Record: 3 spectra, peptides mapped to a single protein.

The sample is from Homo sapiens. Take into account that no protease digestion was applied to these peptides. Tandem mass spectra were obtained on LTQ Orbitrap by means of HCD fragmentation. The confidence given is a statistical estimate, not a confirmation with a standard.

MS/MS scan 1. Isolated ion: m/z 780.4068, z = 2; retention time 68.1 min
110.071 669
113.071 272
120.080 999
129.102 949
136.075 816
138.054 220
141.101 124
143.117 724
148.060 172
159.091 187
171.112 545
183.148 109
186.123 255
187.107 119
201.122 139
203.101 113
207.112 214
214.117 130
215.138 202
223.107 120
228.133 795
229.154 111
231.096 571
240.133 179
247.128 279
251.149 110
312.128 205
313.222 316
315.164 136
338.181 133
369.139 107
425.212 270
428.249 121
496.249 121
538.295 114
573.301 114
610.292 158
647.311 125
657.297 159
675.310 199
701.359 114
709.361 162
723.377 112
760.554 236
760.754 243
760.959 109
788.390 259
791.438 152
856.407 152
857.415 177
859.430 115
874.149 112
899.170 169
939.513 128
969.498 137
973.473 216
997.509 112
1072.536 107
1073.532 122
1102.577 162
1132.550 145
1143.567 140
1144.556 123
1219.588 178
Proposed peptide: GLGLSYLSSHIANVE 99%
Assigned peaks: imm(H) at 110.071 | imm(Y) at 136.075 | a2 at 143.117 | y1 at 148.060 | b2 at 171.112 | b3 at 228.133 | y2 at 247.128 | internal SSH at 312.128 | internal SHI at 338.181 | internal LSSH at 425.212 | b5 at 428.249 | b6-H2O at 573.301 | y11++ at 610.292 | y8 at 856.407 | y9 at 969.498 | b10-H2O at 997.509 | y10 at 1132.550 | y11 at 1219.588

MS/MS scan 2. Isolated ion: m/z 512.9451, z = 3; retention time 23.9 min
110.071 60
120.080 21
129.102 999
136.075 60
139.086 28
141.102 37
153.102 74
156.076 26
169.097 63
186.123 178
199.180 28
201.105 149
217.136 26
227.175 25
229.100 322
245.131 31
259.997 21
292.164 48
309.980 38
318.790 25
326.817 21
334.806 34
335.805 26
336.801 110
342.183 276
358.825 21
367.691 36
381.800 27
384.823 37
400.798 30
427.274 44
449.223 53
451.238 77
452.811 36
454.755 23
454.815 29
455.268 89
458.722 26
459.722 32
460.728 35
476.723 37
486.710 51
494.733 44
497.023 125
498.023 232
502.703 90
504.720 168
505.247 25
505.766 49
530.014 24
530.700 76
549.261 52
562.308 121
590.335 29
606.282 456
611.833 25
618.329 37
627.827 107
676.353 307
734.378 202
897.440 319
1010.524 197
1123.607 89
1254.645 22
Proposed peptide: GKPMIIYKGGTSRE 99%
Assigned peaks: imm(Y) at 136.075 | b2-NH3 at 169.097 | b2 at 186.123 | internal PMI at 342.183 | y7++ at 367.691 | y8++ at 449.223 | y12+++ at 451.238 | internal PMII at 455.268 | y9++ at 505.766 | y5 at 549.261 | y10++ at 562.308 | y6 at 606.282 | internal PMIIY at 618.329 | y11++ at 627.827 | y12++ at 676.353 | y7 at 734.378 | y8 at 897.440 | y9 at 1010.524 | y10 at 1123.607 | y11 at 1254.645

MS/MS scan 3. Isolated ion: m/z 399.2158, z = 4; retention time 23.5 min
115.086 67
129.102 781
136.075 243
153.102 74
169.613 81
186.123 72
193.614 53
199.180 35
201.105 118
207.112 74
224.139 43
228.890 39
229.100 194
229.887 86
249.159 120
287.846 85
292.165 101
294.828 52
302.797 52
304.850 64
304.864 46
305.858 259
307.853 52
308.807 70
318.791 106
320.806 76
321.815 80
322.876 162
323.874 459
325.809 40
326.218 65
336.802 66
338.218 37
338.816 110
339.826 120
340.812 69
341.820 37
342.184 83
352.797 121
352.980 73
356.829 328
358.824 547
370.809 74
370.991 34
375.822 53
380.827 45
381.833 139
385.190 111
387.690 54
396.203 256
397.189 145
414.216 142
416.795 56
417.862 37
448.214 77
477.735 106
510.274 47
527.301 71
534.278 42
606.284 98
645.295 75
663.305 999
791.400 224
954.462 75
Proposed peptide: GKPMIIYKGGTSREG 99%
Assigned peaks: imm(Y) at 136.075 | b2 at 186.123 | internal PMI at 342.184 | y8-NH3++ at 387.690 | y8++ at 396.203 | b4-NH3 at 397.189 | b4 at 414.216 | y4 at 448.214 | y9++ at 477.735 | b5-NH3 at 510.274 | b5 at 527.301 | y10++ at 534.278 | y6 at 606.284 | y7-H2O at 645.295 | y7 at 663.305 | y8 at 791.400 | y9 at 954.462

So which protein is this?
Gelsolin (GSN, P06396).

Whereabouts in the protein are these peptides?
GLGLSYLSSHIANVE (404-418), GKPMIIYKGGTSRE (541-554), GKPMIIYKGGTSREG (541-555).

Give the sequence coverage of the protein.
The covered part amounts to 30 of 782 residues (4%).